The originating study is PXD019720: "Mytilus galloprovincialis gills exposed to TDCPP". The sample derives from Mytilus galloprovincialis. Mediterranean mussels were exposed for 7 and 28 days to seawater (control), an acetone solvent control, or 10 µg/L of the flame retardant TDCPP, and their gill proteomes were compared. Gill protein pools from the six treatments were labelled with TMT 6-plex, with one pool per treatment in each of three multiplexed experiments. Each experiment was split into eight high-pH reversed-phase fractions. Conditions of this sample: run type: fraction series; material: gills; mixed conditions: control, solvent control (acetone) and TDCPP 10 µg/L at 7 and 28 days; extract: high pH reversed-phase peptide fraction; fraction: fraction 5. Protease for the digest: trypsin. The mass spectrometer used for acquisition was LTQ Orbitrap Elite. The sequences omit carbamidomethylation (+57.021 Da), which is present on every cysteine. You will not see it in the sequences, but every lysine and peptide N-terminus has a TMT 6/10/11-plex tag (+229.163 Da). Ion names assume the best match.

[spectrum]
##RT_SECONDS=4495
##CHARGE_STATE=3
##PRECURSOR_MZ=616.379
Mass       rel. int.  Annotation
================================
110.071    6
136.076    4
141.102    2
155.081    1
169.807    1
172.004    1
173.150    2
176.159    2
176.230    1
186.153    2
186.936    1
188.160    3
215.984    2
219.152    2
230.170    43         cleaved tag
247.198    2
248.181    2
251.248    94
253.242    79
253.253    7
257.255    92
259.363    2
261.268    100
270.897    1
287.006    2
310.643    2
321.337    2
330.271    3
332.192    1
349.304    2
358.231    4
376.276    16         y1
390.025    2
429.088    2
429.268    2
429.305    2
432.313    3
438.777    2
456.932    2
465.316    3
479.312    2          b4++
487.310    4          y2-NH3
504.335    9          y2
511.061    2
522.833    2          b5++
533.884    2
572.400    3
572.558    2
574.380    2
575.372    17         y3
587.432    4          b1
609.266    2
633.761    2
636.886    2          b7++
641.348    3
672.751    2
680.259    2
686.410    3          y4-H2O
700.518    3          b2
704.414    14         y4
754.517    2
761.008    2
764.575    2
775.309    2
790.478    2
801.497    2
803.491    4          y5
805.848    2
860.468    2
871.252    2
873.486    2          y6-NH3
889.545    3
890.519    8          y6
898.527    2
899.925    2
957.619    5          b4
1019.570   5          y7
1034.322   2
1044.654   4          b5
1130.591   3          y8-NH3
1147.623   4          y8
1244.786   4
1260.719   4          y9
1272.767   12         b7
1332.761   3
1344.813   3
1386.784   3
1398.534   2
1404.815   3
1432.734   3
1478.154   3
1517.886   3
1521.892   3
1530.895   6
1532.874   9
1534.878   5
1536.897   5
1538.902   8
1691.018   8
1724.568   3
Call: KLQESVEAQK
Match confidence: almost certain, 99%
Modifications: only the fixed ones | Matched intensity: 23% | Bonds covered: 9 of 9 | Protein match: Spectrin beta (MGAL_10B013997, A0A8B6ERW8) | Position in protein: 1233-1242 | Organism: Mytilus galloprovincialis